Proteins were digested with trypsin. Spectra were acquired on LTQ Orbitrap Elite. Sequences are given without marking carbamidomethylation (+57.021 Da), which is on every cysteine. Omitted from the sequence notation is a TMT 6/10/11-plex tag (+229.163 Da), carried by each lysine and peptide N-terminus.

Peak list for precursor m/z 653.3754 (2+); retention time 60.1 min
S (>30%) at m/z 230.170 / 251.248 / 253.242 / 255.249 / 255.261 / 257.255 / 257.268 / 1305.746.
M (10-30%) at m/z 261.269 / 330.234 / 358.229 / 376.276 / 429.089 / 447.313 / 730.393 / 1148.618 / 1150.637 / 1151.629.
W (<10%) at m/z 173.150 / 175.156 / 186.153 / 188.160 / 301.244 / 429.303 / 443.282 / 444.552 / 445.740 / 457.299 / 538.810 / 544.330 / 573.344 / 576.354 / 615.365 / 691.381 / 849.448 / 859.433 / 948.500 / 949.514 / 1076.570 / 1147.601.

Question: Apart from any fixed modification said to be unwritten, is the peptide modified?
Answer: No, nothing to report.

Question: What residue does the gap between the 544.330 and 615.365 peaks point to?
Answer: A residue mass of 71.037, that of alanine (A), matches the observed gap of 71.035.

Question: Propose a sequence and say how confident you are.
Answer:
1) QVSADEAK, probability 99%

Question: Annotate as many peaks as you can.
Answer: 230.17 [cleaved tag], 330.23 [a(1)], 358.23 [b(1)], 376.28 [y(1)], 429.30 [a(2)], 447.31 [y(2)], 457.30 [b(2)], 544.33 [b(3)], 576.35 [y(3)], 615.37 [b(4)], 691.38 [y(4)], 730.39 [b(5)], 849.45 [y(6)], 859.43 [b(6)], 1305.75 [parent]

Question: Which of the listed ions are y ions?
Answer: y1, y2, y3, y4 and y6.